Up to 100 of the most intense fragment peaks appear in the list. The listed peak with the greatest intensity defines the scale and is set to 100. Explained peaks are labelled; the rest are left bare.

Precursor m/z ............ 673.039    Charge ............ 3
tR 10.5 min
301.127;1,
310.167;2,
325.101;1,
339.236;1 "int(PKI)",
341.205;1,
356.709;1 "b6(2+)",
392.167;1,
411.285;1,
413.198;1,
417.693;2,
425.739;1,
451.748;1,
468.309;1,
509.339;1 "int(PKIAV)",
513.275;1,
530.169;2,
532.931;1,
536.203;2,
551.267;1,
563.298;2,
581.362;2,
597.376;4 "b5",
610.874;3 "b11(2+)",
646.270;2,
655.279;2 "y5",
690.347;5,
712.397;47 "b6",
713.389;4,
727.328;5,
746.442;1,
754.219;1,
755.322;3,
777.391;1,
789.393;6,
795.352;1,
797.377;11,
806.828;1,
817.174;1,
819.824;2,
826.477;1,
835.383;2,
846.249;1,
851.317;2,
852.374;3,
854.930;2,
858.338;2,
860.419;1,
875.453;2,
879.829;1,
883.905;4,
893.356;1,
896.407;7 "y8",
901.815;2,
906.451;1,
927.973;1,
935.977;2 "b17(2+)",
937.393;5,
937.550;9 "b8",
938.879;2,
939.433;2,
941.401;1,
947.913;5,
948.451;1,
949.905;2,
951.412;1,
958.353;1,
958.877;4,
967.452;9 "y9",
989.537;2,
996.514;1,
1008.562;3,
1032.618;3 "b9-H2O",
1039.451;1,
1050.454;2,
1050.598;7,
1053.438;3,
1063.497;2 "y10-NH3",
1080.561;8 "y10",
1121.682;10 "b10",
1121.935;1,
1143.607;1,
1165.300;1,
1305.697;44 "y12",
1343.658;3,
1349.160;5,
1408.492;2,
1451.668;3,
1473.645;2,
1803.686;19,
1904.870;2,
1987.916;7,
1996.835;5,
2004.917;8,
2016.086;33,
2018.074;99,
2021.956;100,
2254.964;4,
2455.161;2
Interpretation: ARQKLDPKIAVAAQNCYK, probability 0.90
Formula: C88H149N27O25S
Bond coverage: 8 of 17
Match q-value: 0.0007
Order not fixed by the main ion series: A1-L5, P7-K8, Q14-Y17

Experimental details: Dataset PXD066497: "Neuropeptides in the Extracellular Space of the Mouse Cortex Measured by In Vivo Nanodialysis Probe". The origin of the sample is Mus musculus. Neuropeptides in the extracellular space of mouse primary somatosensory cortex were sampled in vivo with a membrane-free silicon nanodialysis probe and analysed by LC-MS (DDA-PASEF discovery, PRM-PASEF targeted). Somatosensory cortex tissue extracts were analysed by DDA to build a spectral library and to compare peptides with local mRNA expression. No protease was added before measurement. Data were collected on timsTOF Pro.